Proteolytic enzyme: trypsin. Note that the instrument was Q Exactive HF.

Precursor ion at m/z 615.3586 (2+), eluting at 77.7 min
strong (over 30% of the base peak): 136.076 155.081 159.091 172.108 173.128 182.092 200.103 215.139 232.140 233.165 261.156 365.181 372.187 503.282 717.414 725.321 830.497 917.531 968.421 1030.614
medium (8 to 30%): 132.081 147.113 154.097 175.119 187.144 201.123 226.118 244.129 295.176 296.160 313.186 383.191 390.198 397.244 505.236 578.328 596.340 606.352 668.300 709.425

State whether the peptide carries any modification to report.
The answer is no.

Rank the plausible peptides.
QALSITLLENK (near certain, 99%)

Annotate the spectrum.
| m/z | ion |
|---|---|
| 147.11 | y1 |
| 172.11 | a2 |
| 173.13 | internal LS-CO |
| 182.09 | b2-H2O |
| 187.14 | internal IT-CO |
| 200.10 | b2 |
| 201.12 | internal LS |
| 215.14 | internal IT |
| 244.13 | y2-NH3 |
| 261.16 | y2 |
| 295.18 | b3-H2O |
| 296.16 | b3-NH3 |
| 313.19 | b3 |
| 372.19 | y3-H2O |
| 383.19 | b4-NH3 |
| 390.20 | y3 |
| 503.28 | y4 |
| 596.34 | b6-H2O |
| 606.35 | precursor-H2O++ |
| 709.43 | b7-H2O |
| 717.41 | y6 |
| 830.50 | y7 |
| 917.53 | y8 |
| 1030.61 | y9 |

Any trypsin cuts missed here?
Missed cleavages: none.

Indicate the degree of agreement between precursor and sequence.
The expected m/z is 615.3586, making the error 0.0 ppm.

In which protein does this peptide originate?
Uncharacterized protein (KK1_018367, A0A151T9S7), residues 252 to 262.

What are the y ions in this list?
y1, y2, y3, y4, y6, y7, y8 and y9.